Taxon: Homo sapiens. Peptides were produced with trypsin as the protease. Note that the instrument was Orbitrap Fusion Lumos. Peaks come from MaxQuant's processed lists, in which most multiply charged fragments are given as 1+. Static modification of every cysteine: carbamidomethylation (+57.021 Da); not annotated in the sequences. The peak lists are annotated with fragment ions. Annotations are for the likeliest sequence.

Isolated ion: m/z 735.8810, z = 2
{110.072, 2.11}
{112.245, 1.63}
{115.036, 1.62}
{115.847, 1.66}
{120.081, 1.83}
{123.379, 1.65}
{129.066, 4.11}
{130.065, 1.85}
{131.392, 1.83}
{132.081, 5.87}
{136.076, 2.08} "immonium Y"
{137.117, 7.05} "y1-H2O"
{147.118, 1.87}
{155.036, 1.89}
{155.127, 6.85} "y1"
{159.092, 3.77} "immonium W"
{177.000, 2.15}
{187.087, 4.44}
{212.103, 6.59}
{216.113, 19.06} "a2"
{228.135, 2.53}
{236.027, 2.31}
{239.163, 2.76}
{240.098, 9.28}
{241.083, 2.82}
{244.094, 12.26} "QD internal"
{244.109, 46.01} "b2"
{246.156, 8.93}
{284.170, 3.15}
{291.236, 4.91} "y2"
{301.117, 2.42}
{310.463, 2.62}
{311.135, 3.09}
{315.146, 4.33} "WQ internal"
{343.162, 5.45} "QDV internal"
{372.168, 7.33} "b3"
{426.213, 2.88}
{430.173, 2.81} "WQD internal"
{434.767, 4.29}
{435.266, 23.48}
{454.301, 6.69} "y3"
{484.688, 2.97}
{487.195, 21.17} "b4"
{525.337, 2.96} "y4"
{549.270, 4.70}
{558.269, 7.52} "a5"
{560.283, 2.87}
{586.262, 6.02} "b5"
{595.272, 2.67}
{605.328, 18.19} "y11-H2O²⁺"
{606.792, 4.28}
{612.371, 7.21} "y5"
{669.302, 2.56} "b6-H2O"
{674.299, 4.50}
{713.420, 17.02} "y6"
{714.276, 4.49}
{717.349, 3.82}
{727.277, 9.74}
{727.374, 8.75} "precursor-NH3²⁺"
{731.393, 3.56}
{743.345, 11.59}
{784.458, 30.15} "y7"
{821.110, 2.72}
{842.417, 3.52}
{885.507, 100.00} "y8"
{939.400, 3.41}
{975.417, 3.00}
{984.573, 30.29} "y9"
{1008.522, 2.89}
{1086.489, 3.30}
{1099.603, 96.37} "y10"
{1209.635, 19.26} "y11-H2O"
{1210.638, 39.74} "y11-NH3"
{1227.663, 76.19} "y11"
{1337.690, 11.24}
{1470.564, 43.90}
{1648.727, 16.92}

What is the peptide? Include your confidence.
1. GWQDVTATSAYK(+8.01)K(+8.01) - 0.99

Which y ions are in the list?
y1, y2, y3, y4, y5, y6, y7, y8, y9, y10 and y11.

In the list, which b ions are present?
b2, b3, b4 and b5.

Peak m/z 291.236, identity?
The signal at m/z 291.236 corresponds to y2, namely the last 2 residues (KK), charge 1+.